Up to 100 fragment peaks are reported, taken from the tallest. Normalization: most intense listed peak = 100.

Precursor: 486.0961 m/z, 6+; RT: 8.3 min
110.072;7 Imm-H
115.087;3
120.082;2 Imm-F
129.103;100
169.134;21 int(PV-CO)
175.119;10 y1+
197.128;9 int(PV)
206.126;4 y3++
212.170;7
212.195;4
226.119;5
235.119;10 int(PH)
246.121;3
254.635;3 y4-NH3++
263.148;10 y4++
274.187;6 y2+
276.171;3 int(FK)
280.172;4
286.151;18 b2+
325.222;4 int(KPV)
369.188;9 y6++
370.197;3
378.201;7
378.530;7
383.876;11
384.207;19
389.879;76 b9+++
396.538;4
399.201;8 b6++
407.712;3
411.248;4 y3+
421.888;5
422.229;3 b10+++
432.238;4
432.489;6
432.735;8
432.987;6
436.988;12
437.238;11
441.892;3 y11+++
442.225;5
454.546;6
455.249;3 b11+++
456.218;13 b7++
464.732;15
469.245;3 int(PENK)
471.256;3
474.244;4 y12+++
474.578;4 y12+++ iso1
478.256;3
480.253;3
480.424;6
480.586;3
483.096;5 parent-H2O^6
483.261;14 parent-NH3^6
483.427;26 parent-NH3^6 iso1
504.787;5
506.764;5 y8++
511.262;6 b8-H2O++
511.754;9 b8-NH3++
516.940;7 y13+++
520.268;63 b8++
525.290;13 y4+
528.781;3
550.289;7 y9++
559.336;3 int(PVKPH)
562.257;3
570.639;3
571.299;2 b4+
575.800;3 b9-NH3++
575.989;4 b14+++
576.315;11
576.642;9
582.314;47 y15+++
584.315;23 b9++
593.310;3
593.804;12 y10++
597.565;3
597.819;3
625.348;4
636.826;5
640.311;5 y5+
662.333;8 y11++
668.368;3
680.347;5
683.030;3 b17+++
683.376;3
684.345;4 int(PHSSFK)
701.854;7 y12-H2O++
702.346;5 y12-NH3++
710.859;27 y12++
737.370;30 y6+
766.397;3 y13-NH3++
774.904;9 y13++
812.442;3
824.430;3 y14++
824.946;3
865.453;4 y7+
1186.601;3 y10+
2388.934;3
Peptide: REERPENKKPVKPHSSFKPDNHVR
ID confidence: secure, 99%
Mass error: +0.1 ppm; Matched intensity: 64%; Protein: Protein PRRC2C (PRRC2C, Q9Y520); Species: Homo sapiens; Measured neutral mass: 2910.533 Da; Residues whose order the peaks leave open: R1-E2, E3-R4, P5-E6

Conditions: Taxon: Homo sapiens. Sample details: treatment: anti-DDX4 immunoprecipitation; extract: immunoprecipitate. The protein sample was treated with trypsin for digestion. Acquired on LTQ Orbitrap Elite with HCD.